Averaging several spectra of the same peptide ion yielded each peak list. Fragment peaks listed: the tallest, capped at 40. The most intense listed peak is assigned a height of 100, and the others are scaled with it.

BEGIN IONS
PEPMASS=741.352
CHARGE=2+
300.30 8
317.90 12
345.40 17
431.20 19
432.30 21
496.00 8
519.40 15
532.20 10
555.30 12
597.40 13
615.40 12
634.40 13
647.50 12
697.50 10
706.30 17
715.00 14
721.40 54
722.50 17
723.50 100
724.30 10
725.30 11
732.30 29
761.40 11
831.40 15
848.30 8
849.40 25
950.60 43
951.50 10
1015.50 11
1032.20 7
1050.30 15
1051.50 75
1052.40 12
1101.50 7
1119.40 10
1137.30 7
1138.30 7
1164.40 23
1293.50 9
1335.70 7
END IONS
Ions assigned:
- y10, 1051.50
- y7, 721.40
- y9, 950.60
- parent-H2O^2, 732.30
- y8, 849.40
- y11, 1164.40
- y4, 432.30
- b4, 431.20
- y3, 345.40
- y7 iso1, 722.50
- y5, 519.40
- b10, 1050.30
- b8-NH3 or y8-H2O, 831.40
- y6, 634.40
- y10 iso1, 1052.40
- b6-H2O, 615.40
- y12^2, 647.50
- b7, 761.40
- b11-H2O, 1119.40
- b5, 532.20
- y9 iso1, 951.50
- y12, 1293.50
- b8, 848.30
- b3-H2O, 300.30
- b11, 1137.30
- b13, 1335.70
Match: STEITTQSDSSPTK (prob. 0.99)
Mods: none; Calculated monoisotopic mass: 1480.6893 Da; Matched intensity: 68%; Backbone bonds with an ion: 11 of 13; Species: Schizosaccharomyces pombe; Order taken from the database: S1-T2, P12-T13

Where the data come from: Source organism: Schizosaccharomyces pombe. Note that fragmentation was by CID. Fragments were measured at unit resolution, so match them within 0.5 m/z.